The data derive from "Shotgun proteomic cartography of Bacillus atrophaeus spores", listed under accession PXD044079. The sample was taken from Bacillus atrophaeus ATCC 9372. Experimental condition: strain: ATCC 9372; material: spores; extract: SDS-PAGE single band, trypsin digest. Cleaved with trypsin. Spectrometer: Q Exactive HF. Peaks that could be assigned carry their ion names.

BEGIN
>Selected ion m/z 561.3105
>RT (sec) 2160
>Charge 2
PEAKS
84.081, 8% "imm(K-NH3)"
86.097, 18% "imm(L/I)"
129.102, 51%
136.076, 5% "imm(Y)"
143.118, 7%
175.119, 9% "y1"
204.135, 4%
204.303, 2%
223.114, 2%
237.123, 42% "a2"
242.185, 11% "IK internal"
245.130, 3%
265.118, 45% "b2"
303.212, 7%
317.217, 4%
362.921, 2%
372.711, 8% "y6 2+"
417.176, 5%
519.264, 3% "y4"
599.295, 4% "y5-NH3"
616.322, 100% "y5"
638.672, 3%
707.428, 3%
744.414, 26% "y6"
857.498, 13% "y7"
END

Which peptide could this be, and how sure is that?
TYIKPVMNR
Conf.: secure, 99%

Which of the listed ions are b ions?
b2.

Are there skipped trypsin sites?
None were missed.

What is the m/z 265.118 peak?
The peak at m/z 265.118 is b2: the first 2 residues (TY), charge 1+.